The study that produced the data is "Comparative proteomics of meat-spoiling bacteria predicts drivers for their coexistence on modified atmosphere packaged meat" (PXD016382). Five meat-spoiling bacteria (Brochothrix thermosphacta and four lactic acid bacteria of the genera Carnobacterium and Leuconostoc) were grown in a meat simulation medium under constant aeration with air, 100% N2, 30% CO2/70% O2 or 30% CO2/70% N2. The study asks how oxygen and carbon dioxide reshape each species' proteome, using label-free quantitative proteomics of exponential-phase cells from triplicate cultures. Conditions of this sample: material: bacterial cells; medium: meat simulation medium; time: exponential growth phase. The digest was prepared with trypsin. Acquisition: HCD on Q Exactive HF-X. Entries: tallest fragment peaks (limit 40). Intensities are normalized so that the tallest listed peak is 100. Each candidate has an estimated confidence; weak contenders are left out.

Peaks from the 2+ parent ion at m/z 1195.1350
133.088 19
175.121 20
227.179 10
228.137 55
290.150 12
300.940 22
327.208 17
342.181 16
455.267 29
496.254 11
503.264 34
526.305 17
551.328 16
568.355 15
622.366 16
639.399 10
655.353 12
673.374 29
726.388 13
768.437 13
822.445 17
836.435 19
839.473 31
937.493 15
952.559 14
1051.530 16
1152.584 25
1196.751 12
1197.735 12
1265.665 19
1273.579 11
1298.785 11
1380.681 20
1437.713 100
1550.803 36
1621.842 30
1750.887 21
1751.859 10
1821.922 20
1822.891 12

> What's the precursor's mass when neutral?
(m/z − 1.00728) × 2 = 2388.255 Da.

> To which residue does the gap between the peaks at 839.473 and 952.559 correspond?
Delta = 113.086; match: leucine or isoleucine (L/I) (residue mass 113.084).

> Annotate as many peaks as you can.
175.121 → y1
290.150 → y2
503.264 → y4
673.374 → y6
836.435 → y7
937.493 → y8
1051.530 → y9
1152.584 → y10
1265.665 → y11
1437.713 → y13
1550.803 → y14
1621.842 → y15
1750.887 → y16
1821.922 → y17
228.137 → b2
327.208 → b3
455.267 → b4
568.355 → b5
768.437 → b7
839.473 → b8
952.559 → b9
551.328 → b5-NH3
622.366 → b6-NH3
822.445 → b8-NH3
342.181 → internal NVQ

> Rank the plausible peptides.
INVQLAEAIGDLTNTYGINVDR
How sure: firm
Other contenders: none

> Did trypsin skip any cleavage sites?
None.

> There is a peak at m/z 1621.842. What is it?
Peak at m/z 1621.842, assigned y15: the last 15 residues (AIGDLTNTYGINVDR), charge 1+.

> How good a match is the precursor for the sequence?
+11.3 ppm, based on a calculated m/z of 1195.1215.